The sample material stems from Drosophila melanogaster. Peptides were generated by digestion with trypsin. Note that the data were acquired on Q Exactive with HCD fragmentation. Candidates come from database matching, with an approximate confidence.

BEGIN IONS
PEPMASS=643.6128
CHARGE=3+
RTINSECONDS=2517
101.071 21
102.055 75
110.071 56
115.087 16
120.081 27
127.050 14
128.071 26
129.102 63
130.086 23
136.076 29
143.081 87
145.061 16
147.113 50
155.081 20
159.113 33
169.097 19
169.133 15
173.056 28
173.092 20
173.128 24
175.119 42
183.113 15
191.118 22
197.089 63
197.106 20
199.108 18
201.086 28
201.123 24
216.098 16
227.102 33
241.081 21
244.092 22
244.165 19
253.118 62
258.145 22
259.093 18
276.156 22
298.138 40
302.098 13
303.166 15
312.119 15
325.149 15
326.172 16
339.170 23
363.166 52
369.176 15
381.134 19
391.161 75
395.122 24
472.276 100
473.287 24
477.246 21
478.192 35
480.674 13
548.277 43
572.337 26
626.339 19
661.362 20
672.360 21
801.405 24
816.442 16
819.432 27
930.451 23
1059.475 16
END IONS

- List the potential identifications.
  GDEEAPEAAEEEAEPVEK (99%)

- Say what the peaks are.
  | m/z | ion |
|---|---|
| 102.055 | immonium E |
| 129.102 | y1-18 |
| 130.086 | y1-17 |
| 145.061 | a2 |
| 147.113 | y1 |
| 173.056 | b2 |
| 258.145 | y2-18 |
| 276.156 | y2 |
| 302.098 | b3 |
| 472.276 | y4 |
| 672.360 | y6 |
| 801.405 | y7 |
| 930.451 | y8 |
| 1059.475 | y9 |

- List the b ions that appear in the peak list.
  b2 and b3.

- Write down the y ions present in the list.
  y1, y2, y4, y6, y7, y8 and y9.

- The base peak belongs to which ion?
  At m/z 472.276 the ion is y4, which denotes the last 4 residues (PVEK), charge 1+.

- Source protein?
  H/ACA ribonucleoprotein complex subunit 4 (Nop60B, O44081), residues 472 to 489; number of other genes with the same peptide: 1.